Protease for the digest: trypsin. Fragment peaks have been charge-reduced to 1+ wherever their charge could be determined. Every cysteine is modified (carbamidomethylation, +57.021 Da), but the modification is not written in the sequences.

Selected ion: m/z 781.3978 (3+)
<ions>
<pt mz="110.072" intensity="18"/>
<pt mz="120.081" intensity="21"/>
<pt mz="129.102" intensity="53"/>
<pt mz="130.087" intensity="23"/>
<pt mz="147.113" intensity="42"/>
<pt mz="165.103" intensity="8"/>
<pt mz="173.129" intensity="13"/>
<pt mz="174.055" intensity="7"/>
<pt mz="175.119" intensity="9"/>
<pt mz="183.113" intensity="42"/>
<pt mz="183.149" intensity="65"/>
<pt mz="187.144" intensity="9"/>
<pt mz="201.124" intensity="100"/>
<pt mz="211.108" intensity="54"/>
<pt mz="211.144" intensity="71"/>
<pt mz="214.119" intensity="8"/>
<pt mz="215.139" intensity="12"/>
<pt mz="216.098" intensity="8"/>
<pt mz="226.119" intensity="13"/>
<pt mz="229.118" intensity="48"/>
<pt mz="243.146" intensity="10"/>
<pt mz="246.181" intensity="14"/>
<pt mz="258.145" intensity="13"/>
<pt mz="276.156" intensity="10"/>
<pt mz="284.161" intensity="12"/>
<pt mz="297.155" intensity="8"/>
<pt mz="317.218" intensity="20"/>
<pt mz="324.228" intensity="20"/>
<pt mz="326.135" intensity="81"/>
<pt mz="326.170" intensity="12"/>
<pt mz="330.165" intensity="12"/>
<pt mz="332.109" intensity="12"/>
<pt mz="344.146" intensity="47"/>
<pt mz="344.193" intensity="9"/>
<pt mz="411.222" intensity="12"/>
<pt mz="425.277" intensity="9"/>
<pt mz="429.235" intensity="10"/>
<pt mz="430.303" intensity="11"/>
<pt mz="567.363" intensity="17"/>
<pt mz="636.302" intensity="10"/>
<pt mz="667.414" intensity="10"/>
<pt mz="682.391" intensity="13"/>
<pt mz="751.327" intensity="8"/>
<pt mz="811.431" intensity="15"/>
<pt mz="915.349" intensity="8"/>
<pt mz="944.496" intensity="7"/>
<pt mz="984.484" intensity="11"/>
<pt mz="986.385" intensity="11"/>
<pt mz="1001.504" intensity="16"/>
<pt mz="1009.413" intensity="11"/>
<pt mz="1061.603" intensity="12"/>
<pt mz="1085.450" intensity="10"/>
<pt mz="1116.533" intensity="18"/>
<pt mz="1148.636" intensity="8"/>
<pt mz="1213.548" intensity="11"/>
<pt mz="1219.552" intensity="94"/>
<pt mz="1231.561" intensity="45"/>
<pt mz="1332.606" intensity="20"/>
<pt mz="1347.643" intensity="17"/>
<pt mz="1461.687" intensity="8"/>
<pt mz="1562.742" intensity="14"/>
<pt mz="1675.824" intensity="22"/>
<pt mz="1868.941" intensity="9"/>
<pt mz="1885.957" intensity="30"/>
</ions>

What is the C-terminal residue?
The residue is lysine (K).

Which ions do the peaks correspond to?
129.102 [y1-H2O+], 130.087 [y1-NH3+], 147.113 [y1+], 183.149 [int(IP-CO)], 187.144 [int(IT-CO)], 201.124 [a2+], 211.108 [b2-H2O+], 211.144 [int(IP)], 215.139 [int(IT)], 216.098 [int(TN)], 229.118 [b2+], 243.146 [int(NK)], 258.145 [y2-H2O+], 276.156 [y2+], 324.228 [int(IPI)], 326.135 [b3-H2O+], 326.170 [int(DIP)], 330.165 [int(TVE)], 344.146 [b3+], 344.193 [int(TNK)], 425.277 [int(PIIT)], 636.302 [y5+], 667.414 [int(PIITNK)], 751.327 [y6+], 984.484 [b17++], 1009.413 [y8+], 1219.552 [y10+], 1347.643 [y11+], 1461.687 [y12+], 1562.742 [y13+], 1675.824 [y14+], 1868.941 [y16-NH3+], 1885.957 [y16+]

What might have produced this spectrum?
EVDIPIITNKPIEEDCTVEK, probability 0.99